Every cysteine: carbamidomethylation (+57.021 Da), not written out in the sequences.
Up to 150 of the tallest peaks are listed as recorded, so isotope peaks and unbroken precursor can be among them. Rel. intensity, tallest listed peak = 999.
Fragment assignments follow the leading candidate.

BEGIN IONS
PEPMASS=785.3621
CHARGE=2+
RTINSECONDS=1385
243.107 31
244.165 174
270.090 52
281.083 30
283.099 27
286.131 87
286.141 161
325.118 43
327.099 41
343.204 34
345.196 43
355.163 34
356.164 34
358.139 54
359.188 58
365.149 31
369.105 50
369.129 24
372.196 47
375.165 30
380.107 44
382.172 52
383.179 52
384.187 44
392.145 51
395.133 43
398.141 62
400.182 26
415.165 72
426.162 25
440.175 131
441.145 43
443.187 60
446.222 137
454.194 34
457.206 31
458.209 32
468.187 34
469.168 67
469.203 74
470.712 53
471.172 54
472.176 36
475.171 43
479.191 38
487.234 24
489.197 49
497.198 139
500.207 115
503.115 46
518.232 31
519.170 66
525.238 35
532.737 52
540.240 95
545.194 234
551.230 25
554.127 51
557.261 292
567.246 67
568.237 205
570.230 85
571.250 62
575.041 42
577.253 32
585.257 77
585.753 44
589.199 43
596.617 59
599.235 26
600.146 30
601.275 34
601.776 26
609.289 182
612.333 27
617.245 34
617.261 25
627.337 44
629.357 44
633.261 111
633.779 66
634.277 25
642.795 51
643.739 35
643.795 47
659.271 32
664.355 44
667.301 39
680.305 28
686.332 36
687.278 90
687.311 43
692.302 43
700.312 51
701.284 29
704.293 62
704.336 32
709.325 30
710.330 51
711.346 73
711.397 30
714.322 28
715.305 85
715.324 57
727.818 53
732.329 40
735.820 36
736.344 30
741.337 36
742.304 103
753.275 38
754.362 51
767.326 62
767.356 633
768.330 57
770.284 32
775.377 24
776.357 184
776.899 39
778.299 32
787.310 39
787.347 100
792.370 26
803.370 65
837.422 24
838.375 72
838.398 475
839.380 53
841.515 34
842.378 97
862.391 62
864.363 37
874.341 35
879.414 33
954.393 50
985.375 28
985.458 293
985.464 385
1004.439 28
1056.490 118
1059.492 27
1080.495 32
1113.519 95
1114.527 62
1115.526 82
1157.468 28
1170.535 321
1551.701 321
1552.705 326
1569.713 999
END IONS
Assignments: 244.165 = y2 +PK, 359.188 = y3 +D, 446.222 = y4 +S, 609.289 = y5 +Y, 710.330 = y6 +T, 767.356 = y7 +G, 838.398 = y8 +A, 985.464 = y9 +F, 1056.490 = y10 +A, 1113.519 = y11 +G, 557.261 = y11 2+, 1170.535 = y12 +G, 642.795 = y13 2+ +N, 700.312 = y14 2+ +D, 735.820 = y15 2+ +A, 286.141 = b3 +VAD, 400.182 = b4 +N, 457.206 = b5 +G, 585.257 = b7 +GA, 732.329 = b8 +F, 803.370 = b9 +A, 577.253 = y12-NH3 2+, 633.779 = y13-H2O 2+, 382.172 = b4-H2O, 440.175 = b5-NH3, 497.198 = b6-NH3, 567.246 = b7-H2O, 568.237 = b7-NH3, 714.322 = b8-H2O, 715.305 = b8-NH3, 842.378 = b10-H2O, 704.336 = a8, 775.377 = a9, 776.357 = precursor-H2O 2+, 1569.713 = precursor, 634.277 = y13-H2O 2+ isotope, 1114.527 = y11 isotope, 1115.526 = y11 2nd isotope
Peptide: VADNGGAFAGTYSDPK
Est. probability: 99%
Mods: none
Chemical formula: C68H100N18O25
Precursor error: -0.7 ppm
Share of listed intensity explained: 49%
Bond coverage: 14 of 15
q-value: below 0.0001
Precursor neutral mass: 1568.710 Da
Residues the ladder does not order: P15-K16

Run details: This sample is of Caulobacter vibrioides NA1000 origin. The protein sample was treated with trypsin for digestion. Instrument | timsTOF Pro.